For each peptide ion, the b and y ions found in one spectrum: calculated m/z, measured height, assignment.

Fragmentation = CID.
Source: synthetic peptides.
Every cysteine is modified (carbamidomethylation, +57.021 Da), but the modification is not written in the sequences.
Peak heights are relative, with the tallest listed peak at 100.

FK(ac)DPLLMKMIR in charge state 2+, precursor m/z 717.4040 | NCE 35
288.2030,2 = y2;318.1812,10 = b2;419.2435,6 = y3;433.2082,41 = b3
444.2384,1 = b7^2;501.3036,21 = y8^2;530.2609,2 = b4;547.3384,7 = y4
558.8170,8 = y9^2;630.3481,2 = b10^2;643.3450,9 = b5;678.3790,14 = y5
756.4291,7 = b6;791.4630,9 = y6;887.4695,6 = b7;904.5471,2 = y7
1001.5999,100 = y8;1116.6268,37 = y9;1146.6050,3 = b9;1259.6891,5 = b10
1286.7323,1 = y10

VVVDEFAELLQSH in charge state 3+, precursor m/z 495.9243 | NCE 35
156.0768,12 = y1;199.1441,24 = b2;242.6293,8 = y4^2;243.1088,18 = y2
298.2125,5 = b3;299.1714,18 = y5^2;363.6927,7 = y6^2;371.1674,57 = y3
399.2112,12 = y7^2;413.2395,6 = b4;472.7455,29 = y8^2;484.2514,100 = y4
537.2667,5 = y9^2;542.2820,7 = b5;594.7802,10 = y10^2;597.3355,43 = y5
644.3144,70 = y11^2;689.3505,18 = b6;693.8486,35 = y12^2;726.3781,18 = y6
760.3876,13 = b7;797.4152,4 = y7;889.4302,45 = b8;1002.5142,28 = b9

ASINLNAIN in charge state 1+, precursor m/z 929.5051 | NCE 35
386.2034,2 = b4;431.2249,4 = y4;499.2875,8 = b5;544.3090,4 = y5
613.3304,15 = b6;658.3519,10 = y6;684.3675,43 = b7;771.4359,4 = y7
797.4516,100 = b8;858.4680,1 = y8

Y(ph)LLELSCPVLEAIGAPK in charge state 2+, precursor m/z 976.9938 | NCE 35
315.2027,1 = y3;357.1210,10 = b2;372.2242,13 = y4;470.2051,12 = b3
485.3082,5 = y5;497.8002,1 = y10^2;556.3453,10 = y6;577.8156,1 = y11^2
599.2477,22 = b4;621.3315,1 = y12^2;677.8736,2 = y13^2;685.3879,13 = y7
712.3317,25 = b5;742.3949,3 = y14^2;798.4720,26 = y8;799.3638,13 = b6
855.4789,2 = y16^2;897.5404,2 = y9;959.3944,30 = b7;994.5931,76 = y10
1154.6238,57 = y11;1155.5156,19 = b9;1241.6559,100 = y12;1268.5996,7 = b10
1354.7399,61 = y13;1397.6422,6 = b11;1468.6793,5 = b12;1483.7825,24 = y14
1581.7634,12 = b13;1596.8666,2 = y15;1638.7849,4 = b14;1709.9506,16 = y16

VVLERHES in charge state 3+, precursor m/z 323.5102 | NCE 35
199.1441,10 = b2;385.6932,100 = y6^2;432.2403,1 = b7^2;435.2274,28 = y7^2
441.2708,3 = b4

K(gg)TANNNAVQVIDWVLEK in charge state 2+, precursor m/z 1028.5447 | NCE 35
344.1928,8 = b2;389.2395,43 = y3;415.2299,12 = b3;464.2358,2 = b8^2
488.3079,29 = y4;501.2870,3 = y8^2;528.2651,6 = b9^2;529.2729,10 = b4
565.3162,1 = y9^2;577.7993,1 = b10^2;614.8505,5 = y10^2;634.3413,2 = b11^2
643.3158,19 = b5;650.3690,2 = y11^2;674.3872,100 = y5;691.8548,5 = b12^2
707.3904,3 = y12^2;757.3588,11 = b6;764.4119,3 = y13^2;784.8944,7 = b13^2
789.4141,92 = y6;821.4334,4 = y14^2;828.3959,23 = b7;834.4286,8 = b14^2
856.9520,6 = y15^2;890.9706,9 = b15^2;902.4982,73 = y7;907.4758,14 = y16^2
927.4643,58 = b8;955.4919,15 = b16^2;1001.5666,67 = y8;1055.5228,15 = b9
1129.6252,80 = y9;1154.5913,38 = b10;1228.6936,61 = y10;1267.6753,47 = b11
1299.7307,35 = y11;1382.7023,57 = b12;1413.7737,28 = y12;1527.8165,23 = y13
1568.7816,16 = b13;1641.8595,22 = y14;1667.8500,23 = b14;1712.8966,29 = y15
1780.9341,11 = b15;1813.9443,3 = y16;1909.9767,2 = b16

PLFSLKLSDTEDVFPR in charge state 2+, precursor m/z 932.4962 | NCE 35
358.2125,12 = b3;419.2401,19 = y3;445.2445,12 = b4;518.3085,50 = y4
558.3286,94 = b5;633.3355,12 = y5;653.8355,12 = y11^2;686.4236,25 = b6
753.8936,12 = y13^2;796.9139,6 = b14^2;799.5076,38 = b7;827.4278,6 = y14^2
863.4258,75 = y7;883.9698,12 = y15^2;886.5397,56 = b8;978.4527,31 = y8
1001.5666,44 = b9;1065.4847,100 = y9;1178.5688,100 = y10;1231.6569,12 = b11
1306.6637,50 = y11;1346.6838,38 = b12;1419.7478,6 = y12;1445.7522,25 = b13
1506.7799,6 = y13;1592.8207,12 = b14

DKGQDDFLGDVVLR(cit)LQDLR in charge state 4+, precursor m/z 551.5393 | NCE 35
175.1190,1 = y1;244.1292,7 = b2;288.2030,9 = y2;301.1506,1 = b3
330.1352,5 = b6^2;371.5644,2 = y9^3;401.2325,5 = y6^2;403.2299,12 = y3
409.9067,1 = y10^3;429.2092,8 = b4;457.7745,10 = y7^2;460.2114,41 = b8^2
466.6086,33 = y12^3;488.7222,10 = b9^2;507.3087,27 = y8^2;515.6313,18 = y13^3
520.5948,13 = b14^3;531.2885,9 = y4;546.2357,3 = b10^2;556.8430,2 = y9^2
595.7698,8 = b11^2;600.9757,2 = b16^3;614.3564,18 = y10^2;639.3181,3 = b17^3
642.8671,100 = y11^2;644.3726,3 = y5;645.3041,6 = b12^2;654.0093,1 = y17^3
659.2631,9 = b6;677.0128,3 = b18^3;699.4092,21 = y12^2;701.8461,3 = b13^2
772.9434,9 = y13^2;806.3315,15 = b7;900.9600,1 = b16^2;919.4156,3 = b8

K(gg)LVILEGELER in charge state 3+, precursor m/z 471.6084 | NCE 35
175.1190,11 = y1;209.1264,2 = y3^2;228.1525,1 = b3^2;273.6477,3 = y4^2
302.1585,31 = y5^2;304.1616,34 = y2;341.2365,27 = b5^2;356.2292,9 = b2
366.6798,26 = y6^2;405.7578,98 = b6^2;417.2456,66 = y3;423.2218,16 = y7^2
434.2686,28 = b7^2;455.2976,18 = b3;479.7638,2 = y8^2;498.7899,29 = b8^2
529.2980,7 = y9^2;546.2882,25 = y4;555.3319,35 = b9^2;568.3817,45 = b4
585.8401,4 = y10^2;603.3097,100 = y5;619.8531,13 = b10^2;681.4658,36 = b5
732.3522,26 = y6;810.5084,22 = b6;845.4363,2 = y7;867.5298,3 = b7
996.5724,3 = b8

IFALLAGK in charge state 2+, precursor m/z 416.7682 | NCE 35
204.1343,2 = y2;261.1598,36 = b2;275.1714,3 = y3;332.1969,8 = b3
360.2262,5 = y7^2;388.2554,8 = y4;445.2809,3 = b4;501.3395,9 = y5
558.3650,2 = b5;572.3766,100 = y6;629.4021,1 = b6;719.4450,14 = y7

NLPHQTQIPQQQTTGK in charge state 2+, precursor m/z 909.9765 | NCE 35
406.2296,2 = y4;462.2459,2 = b4;534.2882,1 = y5;590.3045,3 = b5
662.3468,2 = y6;691.3522,2 = b6;747.8866,4 = y13^2;796.4130,100 = y14^2
819.4108,6 = b7;852.9550,3 = y15^2;887.4581,56 = y8;932.4948,25 = b8
1000.5422,9 = y9;1128.6007,4 = y10;1157.6062,1 = b10;1229.6484,11 = y11
1285.6648,2 = b11;1357.7070,4 = y12;1413.7234,2 = b12;1494.7660,1 = y13
1591.8187,1 = y14

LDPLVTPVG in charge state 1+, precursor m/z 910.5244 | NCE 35
272.1605,2 = y3;373.2082,14 = y4;439.2551,1 = b4;472.2766,2 = y5
538.3235,12 = b5;639.3712,100 = b6;682.4134,26 = y7;736.4240,3 = b7
797.4404,2 = y8;835.4924,33 = b8

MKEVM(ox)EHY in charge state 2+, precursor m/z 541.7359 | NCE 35
182.0812,15 = y1;260.1427,25 = b2;319.1401,10 = y2;389.1853,20 = b3
448.1827,10 = y3;451.1989,80 = b7^2;476.2157,35 = y7^2;488.2537,10 = b4
595.2181,20 = y4;694.2865,35 = y5;764.3317,10 = b6;823.3291,100 = y6
901.3906,15 = b7;951.4241,10 = y7

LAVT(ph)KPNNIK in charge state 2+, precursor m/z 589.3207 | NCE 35
185.1284,24 = b2;260.1969,12 = y2;284.1969,14 = b3;297.1566,1 = b5^2
345.6830,2 = b6^2;357.2189,10 = y6^2;374.2398,19 = y3;402.7044,9 = b7^2
459.7259,9 = b8^2;465.2109,11 = b4;488.2827,72 = y4;497.2601,14 = y8^2
516.2679,8 = b9^2;532.7786,62 = y9^2;593.3058,6 = b5;690.3586,3 = b6
713.4304,100 = y6;804.4016,6 = b7;894.4445,19 = y7;918.4445,20 = b8
993.5129,9 = y8;1031.5286,28 = b9;1064.5499,2 = y9